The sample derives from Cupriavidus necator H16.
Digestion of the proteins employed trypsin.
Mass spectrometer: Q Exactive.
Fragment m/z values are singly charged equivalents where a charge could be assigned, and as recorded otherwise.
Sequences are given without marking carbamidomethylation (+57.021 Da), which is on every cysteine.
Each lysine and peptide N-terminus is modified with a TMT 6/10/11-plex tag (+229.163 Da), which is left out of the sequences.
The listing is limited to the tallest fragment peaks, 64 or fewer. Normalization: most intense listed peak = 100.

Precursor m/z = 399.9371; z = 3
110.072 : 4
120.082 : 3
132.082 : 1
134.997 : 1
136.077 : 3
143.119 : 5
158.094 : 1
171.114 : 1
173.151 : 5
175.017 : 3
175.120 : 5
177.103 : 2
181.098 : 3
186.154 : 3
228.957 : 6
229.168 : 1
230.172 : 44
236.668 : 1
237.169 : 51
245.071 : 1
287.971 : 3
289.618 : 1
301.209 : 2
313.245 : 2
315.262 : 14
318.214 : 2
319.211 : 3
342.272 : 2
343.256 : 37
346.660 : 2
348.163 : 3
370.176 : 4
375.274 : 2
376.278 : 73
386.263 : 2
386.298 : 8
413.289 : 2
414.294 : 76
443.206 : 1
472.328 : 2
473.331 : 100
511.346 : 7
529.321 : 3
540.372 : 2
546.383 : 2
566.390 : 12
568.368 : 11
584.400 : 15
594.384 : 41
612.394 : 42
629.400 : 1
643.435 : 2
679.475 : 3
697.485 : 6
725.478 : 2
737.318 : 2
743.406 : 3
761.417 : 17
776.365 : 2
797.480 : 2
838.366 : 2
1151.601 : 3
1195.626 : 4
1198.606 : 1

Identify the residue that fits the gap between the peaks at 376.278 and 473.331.
Observed difference: 97.053. Matching residue: proline (P). Residue mass: 97.053.

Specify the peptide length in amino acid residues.
Number of residues: 7.

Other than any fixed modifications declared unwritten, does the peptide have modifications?
No modification to report.

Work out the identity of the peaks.
- y1, 376.278
- y2, 473.331
- y2(2+), 237.169
- b1, 343.256
- b2, 414.294
- b3, 511.346
- b4, 612.394
- b5, 725.478
- b4-H2O, 594.384
- a1, 315.262
- a2, 386.298
- a4, 584.400
- a5, 697.485
- cleaved tag, 230.172

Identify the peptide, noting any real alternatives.
LAPTLPK, confident, 99%

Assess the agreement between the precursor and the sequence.
Theoretical m/z = 399.9372, thus error = -0.3 ppm.